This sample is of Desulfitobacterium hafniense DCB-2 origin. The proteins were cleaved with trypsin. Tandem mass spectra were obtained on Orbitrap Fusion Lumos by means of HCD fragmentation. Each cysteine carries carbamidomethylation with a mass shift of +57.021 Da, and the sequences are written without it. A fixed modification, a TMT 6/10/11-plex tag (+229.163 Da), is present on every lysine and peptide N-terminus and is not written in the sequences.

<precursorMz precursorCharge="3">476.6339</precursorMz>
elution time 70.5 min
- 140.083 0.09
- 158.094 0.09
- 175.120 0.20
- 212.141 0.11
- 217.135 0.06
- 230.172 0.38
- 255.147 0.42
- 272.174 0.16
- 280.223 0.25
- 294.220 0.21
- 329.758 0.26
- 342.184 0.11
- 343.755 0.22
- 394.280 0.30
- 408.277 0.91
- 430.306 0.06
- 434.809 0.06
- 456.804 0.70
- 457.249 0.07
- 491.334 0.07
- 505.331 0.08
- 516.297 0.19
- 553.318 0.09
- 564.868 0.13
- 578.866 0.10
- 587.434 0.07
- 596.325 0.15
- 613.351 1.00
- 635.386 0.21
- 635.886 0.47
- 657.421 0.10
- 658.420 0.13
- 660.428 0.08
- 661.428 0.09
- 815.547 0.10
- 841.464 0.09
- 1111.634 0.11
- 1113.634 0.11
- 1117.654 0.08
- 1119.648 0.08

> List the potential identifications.
  KVEPPFPR [99%]

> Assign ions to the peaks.
158.094	y1-NH3
175.120	y1
230.172	intact tag
255.147	y2-NH3
272.174	y2
294.220	b1++
342.184	int PPF
343.755	b2++
408.277	b3++
456.804	b4++
505.331	b5++
516.297	y4
578.866	b6++
587.434	b1
596.325	y5-NH3
613.351	y5
815.547	b3
841.464	y7

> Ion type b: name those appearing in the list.
b1, b2, b3, b4, b5 and b6.